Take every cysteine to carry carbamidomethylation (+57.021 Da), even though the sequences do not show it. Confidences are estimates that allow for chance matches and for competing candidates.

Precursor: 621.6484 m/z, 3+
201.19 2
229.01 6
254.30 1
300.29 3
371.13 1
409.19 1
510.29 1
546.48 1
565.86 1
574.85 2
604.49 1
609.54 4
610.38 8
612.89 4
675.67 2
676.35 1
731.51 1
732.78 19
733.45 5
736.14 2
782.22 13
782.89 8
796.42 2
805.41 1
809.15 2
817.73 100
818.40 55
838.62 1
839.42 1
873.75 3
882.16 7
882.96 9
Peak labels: 817.73 y15^2+; 732.78 y13^2+; 782.22 y14^2+; 610.38 y11^2+; 882.16 y16^2+; 229.01 b2; 201.19 a2
Proposed peptides:
1. VEAVNMAEGIIHDTETK(+6) (very strong, 99%)
Precursor error: +2.5 ppm | Source protein: Stress-70 protein, mitochondrial (Hspa9, P38647) | Position in protein: 579-595 | Organism: Mus musculus | Residues whose order the peaks leave open: N5-M6, A7-K17

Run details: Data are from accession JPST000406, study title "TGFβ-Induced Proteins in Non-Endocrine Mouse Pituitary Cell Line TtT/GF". Origin (species): Mus musculus. Experimental condition: strain: TtT/GF; material: cultured cells; silac mix: vehicle (light) and TGFβ (heavy); fraction: fraction 3. The proteins were cleaved with trypsin. The spectra were recorded on LTQ Orbitrap. Fragment m/z values are accurate only to about 0.5.